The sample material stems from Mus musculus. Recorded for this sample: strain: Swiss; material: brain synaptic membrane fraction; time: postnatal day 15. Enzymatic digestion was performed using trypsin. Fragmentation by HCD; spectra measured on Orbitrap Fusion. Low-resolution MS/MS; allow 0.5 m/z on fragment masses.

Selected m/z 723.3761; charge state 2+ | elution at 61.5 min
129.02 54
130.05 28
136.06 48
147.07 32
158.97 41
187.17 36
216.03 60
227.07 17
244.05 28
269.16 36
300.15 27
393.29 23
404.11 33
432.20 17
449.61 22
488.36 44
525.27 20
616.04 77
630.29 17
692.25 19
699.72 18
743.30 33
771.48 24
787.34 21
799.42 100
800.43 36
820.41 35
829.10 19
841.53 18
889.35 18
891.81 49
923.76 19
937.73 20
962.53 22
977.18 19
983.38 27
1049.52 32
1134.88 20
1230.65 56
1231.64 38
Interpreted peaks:
y1 +K	147.07
y4 +PLM	488.36
y7 +PTL	799.42
y8 +Y	962.53
y11 +PGN	1230.65
y11 2+	616.04
b2 +SQ	216.03
y1-H2O	129.02
b6-NH3	630.29
imm Y	136.06
y7 13C	800.43
y11 13C	1231.64
Candidate: SQPGNYPTLPLMK, 90%
Precursor error: -0.5 ppm
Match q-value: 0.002
Protein match: SAM and SH3 domain-containing protein 1 (Sash1, P59808)
Residues: 754-766
Protein's organism: Mus musculus
Residues the ladder does not order: S1-Q2, P3-N5, P7-L9, P10-M12